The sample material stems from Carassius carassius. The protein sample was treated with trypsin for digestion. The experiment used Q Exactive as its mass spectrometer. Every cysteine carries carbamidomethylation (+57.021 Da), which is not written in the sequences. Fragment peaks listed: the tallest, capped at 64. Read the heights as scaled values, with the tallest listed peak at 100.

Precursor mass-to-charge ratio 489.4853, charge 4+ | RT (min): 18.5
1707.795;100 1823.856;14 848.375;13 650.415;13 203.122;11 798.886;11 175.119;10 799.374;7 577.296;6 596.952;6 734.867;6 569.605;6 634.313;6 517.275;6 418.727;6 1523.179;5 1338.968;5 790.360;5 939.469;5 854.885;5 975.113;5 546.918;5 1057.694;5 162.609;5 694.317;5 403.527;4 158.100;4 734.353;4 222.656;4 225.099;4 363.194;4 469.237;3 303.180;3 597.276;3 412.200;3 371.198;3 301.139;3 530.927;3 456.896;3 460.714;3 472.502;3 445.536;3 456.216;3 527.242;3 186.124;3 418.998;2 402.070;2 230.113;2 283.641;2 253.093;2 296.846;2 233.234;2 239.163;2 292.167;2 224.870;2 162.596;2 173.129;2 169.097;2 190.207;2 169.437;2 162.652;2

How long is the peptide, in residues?
Residues: 16.

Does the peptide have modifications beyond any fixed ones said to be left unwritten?
Nope.

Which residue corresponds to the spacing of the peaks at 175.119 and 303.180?
The distance between the peaks is 128.061, which fits the residue mass of glutamine (Q), 128.059.

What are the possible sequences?
MVQEAEKYKSEDDVQR, 99%

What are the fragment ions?
175.119 -> y1 | 203.122 -> a2 | 292.167 -> KY internal | 303.180 -> y2 | 517.275 -> y4 | 634.313 -> y10^2 | 734.353 -> y12^2 | 790.360 -> y13-NH3^2 | 798.886 -> y13^2 | 799.374 -> b7-NH3 | 848.375 -> y7 | 1707.795 -> y14-NH3 | 1823.856 -> y15

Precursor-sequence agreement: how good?
The m/z should be 489.4848 in theory, so the error is +1.0 ppm.

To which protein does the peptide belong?
Heat shock cognate 71 kDa protein (hspa8, A0A6P6QBY3, Carassius auratus), residues 518 to 533 (not unique: other genes encoding it, 2).

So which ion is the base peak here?
At m/z 1707.795 the ion is y14-NH3, which denotes the last 14 residues (QEAEKYKSEDDVQR), charge 1+ after loss of ammonia.

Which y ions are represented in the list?
y1, y2, y4, y7, y10, y12, y13 and y15.